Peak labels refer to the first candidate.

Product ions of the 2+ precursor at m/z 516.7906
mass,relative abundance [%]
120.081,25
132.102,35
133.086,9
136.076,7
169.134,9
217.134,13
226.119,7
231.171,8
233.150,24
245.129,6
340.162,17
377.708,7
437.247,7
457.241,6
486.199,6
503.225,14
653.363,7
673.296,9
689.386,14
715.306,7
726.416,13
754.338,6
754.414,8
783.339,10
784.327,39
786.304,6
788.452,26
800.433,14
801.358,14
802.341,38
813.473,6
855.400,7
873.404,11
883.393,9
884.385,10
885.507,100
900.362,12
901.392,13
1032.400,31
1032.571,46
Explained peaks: 132.102 y1, 233.150 y2, 689.386 y6, 788.452 y7, 885.507 y8, 245.129 b2, 800.433 b7, 217.134 a2, 1032.571 precursor, 457.241 internal-VNKD, 653.363 internal-PVNKDV, 120.081 immonium F
Possible peptides:
  FPVNKDVTL (99%)
PTMs: none; Calculated monoisotopic mass: 1031.5651 Da; Bonds covered: 5 of 8; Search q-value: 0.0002; From protein: Nuclear receptor coactivator 6 (NCOA6, Q14686); Position in protein: 874-882; Measured neutral mass: 1031.567 Da; Stretches of unproven order: N4-V7

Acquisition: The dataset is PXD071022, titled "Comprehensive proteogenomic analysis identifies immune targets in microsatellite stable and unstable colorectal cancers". Species of origin: Homo sapiens. The sample: material: primary tumor tissue (rectum); clinical group: rectum adenocarcinoma; extract: HLA class I peptides (W6/32 immunoprecipitation). There was no protease digestion in this experiment. Note that the instrument was Orbitrap Ascend.